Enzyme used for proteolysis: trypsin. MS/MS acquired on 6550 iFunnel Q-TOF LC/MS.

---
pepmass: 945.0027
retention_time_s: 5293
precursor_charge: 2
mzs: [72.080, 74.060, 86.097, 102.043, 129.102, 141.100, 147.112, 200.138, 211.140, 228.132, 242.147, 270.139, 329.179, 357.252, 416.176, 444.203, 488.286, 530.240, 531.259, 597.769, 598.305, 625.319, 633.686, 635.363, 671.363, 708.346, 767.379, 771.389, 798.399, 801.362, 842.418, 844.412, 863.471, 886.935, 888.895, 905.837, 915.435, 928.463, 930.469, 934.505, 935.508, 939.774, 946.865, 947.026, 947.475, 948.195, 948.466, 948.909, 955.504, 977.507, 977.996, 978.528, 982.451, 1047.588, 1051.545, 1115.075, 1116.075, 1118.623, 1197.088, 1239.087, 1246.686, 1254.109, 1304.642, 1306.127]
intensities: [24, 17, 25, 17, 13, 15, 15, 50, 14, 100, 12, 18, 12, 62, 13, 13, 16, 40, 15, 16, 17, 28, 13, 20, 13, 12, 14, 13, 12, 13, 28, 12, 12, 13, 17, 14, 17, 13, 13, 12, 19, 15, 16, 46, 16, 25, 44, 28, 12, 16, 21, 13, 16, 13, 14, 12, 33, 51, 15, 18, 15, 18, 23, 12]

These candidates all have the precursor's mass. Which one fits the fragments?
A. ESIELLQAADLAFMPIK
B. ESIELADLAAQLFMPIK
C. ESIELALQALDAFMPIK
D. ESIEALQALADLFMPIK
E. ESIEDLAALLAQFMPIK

Answer: D

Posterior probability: 0.99
Peaks accounted for:
357.252  y3
1118.623  y10
530.240  b5
625.319  b6-H2O
842.418  b8
86.097  Imm-L/I
635.363  y5
488.286  y4
1246.686  y11
147.112  y1
771.389  b7
129.102  y1-H2O
1047.588  y9
863.471  y7
934.505  y8
955.504  b9